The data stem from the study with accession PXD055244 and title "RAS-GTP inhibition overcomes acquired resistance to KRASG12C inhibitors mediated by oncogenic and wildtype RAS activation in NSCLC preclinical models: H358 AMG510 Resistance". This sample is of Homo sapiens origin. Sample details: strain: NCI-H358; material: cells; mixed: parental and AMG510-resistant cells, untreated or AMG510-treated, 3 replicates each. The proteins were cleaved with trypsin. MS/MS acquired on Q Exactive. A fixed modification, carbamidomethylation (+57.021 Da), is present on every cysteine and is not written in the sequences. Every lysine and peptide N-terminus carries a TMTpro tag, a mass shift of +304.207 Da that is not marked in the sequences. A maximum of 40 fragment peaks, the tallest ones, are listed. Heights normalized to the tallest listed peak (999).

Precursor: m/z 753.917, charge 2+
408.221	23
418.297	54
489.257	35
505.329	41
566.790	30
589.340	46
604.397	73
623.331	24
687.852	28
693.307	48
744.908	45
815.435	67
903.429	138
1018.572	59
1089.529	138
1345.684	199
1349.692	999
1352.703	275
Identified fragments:
- y3, 489.257
- y7, 903.429
- y9, 1089.529
- b1, 418.297
- b2, 505.329
- b3, 604.397
- b7, 1018.572
- p-18^2, 744.908
Best candidate: LSVPTSEWQR, probability 85%
Monoisotopic mass: 1505.8163 Da
Bond coverage: 4 of 9
Stretches of unproven order: P4-E7, W8-R10